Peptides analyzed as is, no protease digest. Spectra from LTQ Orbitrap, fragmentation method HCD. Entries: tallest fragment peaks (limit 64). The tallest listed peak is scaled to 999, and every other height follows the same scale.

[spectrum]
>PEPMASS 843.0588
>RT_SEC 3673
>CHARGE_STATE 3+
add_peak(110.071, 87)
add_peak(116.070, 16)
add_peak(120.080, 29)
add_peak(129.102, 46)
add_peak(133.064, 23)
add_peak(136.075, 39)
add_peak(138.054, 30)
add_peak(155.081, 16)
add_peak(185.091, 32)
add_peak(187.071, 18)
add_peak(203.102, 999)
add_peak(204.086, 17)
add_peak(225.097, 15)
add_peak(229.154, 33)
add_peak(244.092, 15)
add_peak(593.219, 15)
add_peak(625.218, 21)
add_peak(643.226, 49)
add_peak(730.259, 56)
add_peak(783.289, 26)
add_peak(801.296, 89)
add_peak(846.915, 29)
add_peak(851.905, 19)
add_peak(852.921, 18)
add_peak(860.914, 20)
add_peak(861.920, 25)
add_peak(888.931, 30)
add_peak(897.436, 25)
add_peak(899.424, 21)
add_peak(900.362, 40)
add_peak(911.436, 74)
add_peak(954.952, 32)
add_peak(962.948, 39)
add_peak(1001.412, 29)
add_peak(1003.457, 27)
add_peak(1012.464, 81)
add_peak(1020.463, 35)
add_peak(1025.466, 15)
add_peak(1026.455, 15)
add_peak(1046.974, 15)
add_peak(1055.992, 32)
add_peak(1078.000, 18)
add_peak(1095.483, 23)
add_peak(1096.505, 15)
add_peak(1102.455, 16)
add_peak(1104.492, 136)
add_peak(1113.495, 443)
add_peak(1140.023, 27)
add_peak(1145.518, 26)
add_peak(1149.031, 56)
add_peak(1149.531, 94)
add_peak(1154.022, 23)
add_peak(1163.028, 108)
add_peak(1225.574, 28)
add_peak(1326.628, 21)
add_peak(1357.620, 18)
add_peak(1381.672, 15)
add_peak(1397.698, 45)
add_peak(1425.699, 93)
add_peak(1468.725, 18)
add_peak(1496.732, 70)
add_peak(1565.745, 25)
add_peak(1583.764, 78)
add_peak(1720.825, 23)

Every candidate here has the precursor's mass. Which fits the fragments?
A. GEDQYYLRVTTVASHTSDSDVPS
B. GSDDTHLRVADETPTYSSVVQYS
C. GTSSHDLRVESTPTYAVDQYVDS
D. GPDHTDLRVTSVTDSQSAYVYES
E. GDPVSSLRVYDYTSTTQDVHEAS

Candidate A, GEDQYYLRVTTVASHTSDSDVPS. Counting the matched b and y ions gives 18 for A, 0 for B, 2 for C, 2 for D and 0 for E.

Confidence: 99%
Matched peaks:
* 110.071 = imm(H)
* 136.075 = imm(Y)
* 185.091 = y2-H2O
* 187.071 = b2
* 203.102 = y2
* 225.097 = SH internal
* 244.092 = DQ internal
* 593.219 = b5
* 851.905 = b15-H2O++
* 860.914 = b15++
* 911.436 = b16++
* 954.952 = b17++
* 1003.457 = b18-H2O++
* 1012.464 = b18++
* 1025.466 = b8
* 1046.974 = b19-H2O++
* 1055.992 = b19++
* 1102.455 = y11
* 1104.492 = b20-H2O++
* 1113.495 = b20++
* 1154.022 = b21-H2O++
* 1163.028 = b21++
* 1225.574 = b10
* 1326.628 = b11
* 1397.698 = a12
* 1425.699 = b12
* 1496.732 = b13
* 1565.745 = b14-H2O
* 1583.764 = b14
* 1720.825 = b15